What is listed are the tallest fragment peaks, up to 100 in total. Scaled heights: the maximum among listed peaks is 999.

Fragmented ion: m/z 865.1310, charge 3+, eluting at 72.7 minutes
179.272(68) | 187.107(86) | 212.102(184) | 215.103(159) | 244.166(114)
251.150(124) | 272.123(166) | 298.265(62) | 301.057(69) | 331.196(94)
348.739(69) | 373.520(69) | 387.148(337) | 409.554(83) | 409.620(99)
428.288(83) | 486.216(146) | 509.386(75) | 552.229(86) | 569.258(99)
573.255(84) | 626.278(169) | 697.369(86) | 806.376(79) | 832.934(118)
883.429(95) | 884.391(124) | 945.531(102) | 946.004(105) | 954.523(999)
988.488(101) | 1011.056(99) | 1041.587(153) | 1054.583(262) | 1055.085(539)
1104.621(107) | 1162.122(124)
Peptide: GDVDVSIPNIEGDLKGPSLDIKSPK (prob. 90%)
Modified residues: none; Formula: C113H189N29O40; Theoretical neutral mass: 2592.3647 Da; Precursor error: +2.5 ppm; Cleavages seen: 8 of 24; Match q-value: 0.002; From protein: AHNAK nucleoprotein (Ahnak, E9Q616); Location: 2963-2987; Protein's organism: Mus musculus; Measured neutral mass: 2592.371 Da; Residues the ladder does not order: G1-V3, P8-K15, G16-K22, P24-K25
Peaks accounted for: 187.107 internal-VS, 212.102 internal-PN, 215.103 internal-DV, 244.166 y2+, 272.123 b3+, 331.196 y3+, 387.148 b4+, 486.216 b5+, 573.255 b6+, 626.278 internal-PNIEGD, 945.531 y18-H2O++, 946.004 y18-NH3++, 954.523 y18++, 1011.056 y19++, 1041.587 y10+, 1054.583 y20++, 1055.085 y20++ 13C

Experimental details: The material is from Mus musculus. Enzymatic digestion was performed using trypsin. Fragmentation: HCD; instrument: Q Exactive HF-X.